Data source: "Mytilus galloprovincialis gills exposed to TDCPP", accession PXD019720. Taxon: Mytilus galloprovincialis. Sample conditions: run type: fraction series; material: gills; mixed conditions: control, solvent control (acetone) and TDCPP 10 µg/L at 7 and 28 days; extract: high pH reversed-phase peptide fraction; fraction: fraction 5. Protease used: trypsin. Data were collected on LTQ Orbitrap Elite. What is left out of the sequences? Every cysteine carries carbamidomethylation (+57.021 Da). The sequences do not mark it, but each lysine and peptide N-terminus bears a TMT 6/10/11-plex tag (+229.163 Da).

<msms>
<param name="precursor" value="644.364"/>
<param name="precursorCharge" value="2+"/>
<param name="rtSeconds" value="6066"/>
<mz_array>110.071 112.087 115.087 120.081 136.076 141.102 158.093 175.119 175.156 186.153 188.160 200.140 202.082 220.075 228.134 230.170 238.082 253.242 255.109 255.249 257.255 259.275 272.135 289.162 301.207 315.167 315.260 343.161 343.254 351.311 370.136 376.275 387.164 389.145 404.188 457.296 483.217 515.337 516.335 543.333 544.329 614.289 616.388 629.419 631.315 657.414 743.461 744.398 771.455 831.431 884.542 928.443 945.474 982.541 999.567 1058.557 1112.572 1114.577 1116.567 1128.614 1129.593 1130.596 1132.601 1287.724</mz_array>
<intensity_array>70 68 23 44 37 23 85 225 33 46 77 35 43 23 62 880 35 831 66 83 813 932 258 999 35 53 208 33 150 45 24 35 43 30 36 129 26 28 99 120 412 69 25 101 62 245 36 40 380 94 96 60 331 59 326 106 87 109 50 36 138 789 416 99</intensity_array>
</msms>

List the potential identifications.
- INSLNLDNR | 0.99

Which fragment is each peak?
y2+ = 289.162 | cleaved tag = 230.170 | b3+ = 544.329 | b5+ = 771.455 | y8+ = 945.474 | b7+ = 999.567 | y2-NH3+ = 272.135 | b4+ = 657.414 | y1+ = 175.119 | a1+ = 315.260 | b1+ = 343.254 | b2+ = 457.296 | a4+ = 629.419 | a3+ = 516.335 | parent+ = 1287.724 | b6+ = 884.542 | y7+ = 831.431 | y1-NH3+ = 158.093 | y5-NH3+ = 614.289 | Imm-R-NH3 = 112.087 | y5+ = 631.315 | y8-NH3+ = 928.443 | b7-NH3+ = 982.541 | int(NSL) = 315.167 | y3-NH3+ = 387.164 | y6+ = 744.398 | y3+ = 404.188 | a5+ = 743.461 | int(NLD) = 343.161

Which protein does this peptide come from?
Tektin (MGAL_10B039022, A0A8B6CY60), residues 380 to 388.

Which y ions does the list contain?
y1, y2, y3, y5, y6, y7 and y8.